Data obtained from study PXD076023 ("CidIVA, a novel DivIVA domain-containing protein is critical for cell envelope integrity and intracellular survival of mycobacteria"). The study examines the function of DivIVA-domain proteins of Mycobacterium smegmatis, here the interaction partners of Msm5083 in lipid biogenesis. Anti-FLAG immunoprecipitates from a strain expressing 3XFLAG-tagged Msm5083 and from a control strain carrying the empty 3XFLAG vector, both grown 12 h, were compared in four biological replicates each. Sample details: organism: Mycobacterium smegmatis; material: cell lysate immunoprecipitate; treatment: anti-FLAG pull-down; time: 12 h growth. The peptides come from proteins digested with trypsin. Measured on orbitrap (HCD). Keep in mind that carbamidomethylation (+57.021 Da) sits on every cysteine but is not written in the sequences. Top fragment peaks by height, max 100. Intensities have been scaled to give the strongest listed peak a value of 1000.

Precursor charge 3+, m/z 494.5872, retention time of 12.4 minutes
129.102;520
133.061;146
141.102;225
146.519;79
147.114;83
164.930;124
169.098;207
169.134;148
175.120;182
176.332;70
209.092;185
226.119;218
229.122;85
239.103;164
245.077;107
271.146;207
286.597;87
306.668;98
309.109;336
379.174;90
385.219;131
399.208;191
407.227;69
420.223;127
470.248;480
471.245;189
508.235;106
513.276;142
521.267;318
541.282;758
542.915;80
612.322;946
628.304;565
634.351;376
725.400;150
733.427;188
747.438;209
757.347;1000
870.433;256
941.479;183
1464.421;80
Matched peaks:
175.12 y(1) +R
399.21 y(3) +SH
470.25 y(4) +A
541.28 y(5) +A
271.15 y(5)(2+)
612.32 y(6) +A
306.67 y(6)(2+)
725.40 y(7) +L
385.22 b(3) +RVE
513.28 b(4) +Q
628.30 b(5) +D
757.35 b(6) +E
379.17 b(6)(2+)
870.43 b(7) +L
941.48 b(8) +A
471.25 b(8)(2+)
245.08 internal-DE
Potential peptides:
  RVEQDELAAASHR, probability 0.99
Modifications: none
Precursor error: +1.0 ppm
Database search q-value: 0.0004
Precursor neutral mass: 1480.740 Da